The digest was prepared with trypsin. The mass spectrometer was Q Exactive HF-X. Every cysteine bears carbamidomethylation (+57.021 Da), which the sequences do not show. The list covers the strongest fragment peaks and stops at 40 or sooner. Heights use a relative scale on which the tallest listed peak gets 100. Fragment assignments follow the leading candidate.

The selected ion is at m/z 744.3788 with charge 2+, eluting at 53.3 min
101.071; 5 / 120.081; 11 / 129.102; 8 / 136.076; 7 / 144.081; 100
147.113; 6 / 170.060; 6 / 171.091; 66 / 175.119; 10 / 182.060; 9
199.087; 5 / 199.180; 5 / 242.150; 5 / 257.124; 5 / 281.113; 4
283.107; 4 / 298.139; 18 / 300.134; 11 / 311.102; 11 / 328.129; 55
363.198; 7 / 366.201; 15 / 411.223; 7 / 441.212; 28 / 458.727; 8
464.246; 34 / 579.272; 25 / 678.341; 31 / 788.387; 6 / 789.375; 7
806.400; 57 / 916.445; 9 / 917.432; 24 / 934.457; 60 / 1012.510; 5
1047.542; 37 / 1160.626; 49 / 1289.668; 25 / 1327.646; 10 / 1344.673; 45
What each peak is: 175.12 [y1 +R], 917.43 [y8], 934.46 [b8], 1012.51 [y9-H2O], 916.45 [b8-H2O], 120.08 [Imm-F]
Matches:
1) TIENIFESAPNPR (20%)
2) TPAPPSTRSMVSEK (5%)
3) anything else (75%)